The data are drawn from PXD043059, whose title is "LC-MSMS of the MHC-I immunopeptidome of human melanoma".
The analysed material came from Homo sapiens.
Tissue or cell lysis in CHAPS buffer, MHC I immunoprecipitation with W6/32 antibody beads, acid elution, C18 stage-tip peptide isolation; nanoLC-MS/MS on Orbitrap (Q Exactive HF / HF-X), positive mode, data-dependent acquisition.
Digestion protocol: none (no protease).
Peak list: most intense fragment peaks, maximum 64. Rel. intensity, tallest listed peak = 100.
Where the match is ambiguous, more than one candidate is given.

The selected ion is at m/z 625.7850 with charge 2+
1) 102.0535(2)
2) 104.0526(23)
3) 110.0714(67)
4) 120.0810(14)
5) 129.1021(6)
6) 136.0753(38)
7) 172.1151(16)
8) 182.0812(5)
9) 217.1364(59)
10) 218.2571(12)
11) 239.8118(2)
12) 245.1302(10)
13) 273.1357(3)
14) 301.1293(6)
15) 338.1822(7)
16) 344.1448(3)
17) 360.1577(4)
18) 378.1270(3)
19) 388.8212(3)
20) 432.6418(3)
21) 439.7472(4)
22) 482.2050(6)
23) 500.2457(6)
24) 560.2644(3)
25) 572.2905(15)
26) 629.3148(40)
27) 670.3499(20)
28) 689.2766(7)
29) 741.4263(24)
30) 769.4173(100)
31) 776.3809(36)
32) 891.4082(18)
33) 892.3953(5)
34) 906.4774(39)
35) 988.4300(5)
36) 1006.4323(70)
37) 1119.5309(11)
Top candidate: MLDDFGPHRY (99%)
Calculated mass: 1249.5550 Da
Backbone bonds with an ion: 8 of 9
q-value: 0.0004
Organism: Homo sapiens
Observed mass: 1249.555 Da
Stretches of unproven order: P7-H8
Fragment annotation:
ion	m/z
imm. M	104.0526
imm. H	110.0714
imm. F	120.0810
imm. Y	136.0753
y1	182.0812
a2	217.1364
b2	245.1302
y2	338.1822
int LDD	344.1448
b3	360.1577
int DDF	378.1270
y9++	560.2644
y4	572.2905
y5	629.3148
y6	776.3809
y7	891.4082
y8-H2O	988.4300
y8	1006.4323
y9	1119.5309
Looks chimeric with: RLDDVAVHYY/2 at m/z 625.81, with y3 482.2050, b4 500.2457, b6 670.3499, b7 769.4173, b8 906.4774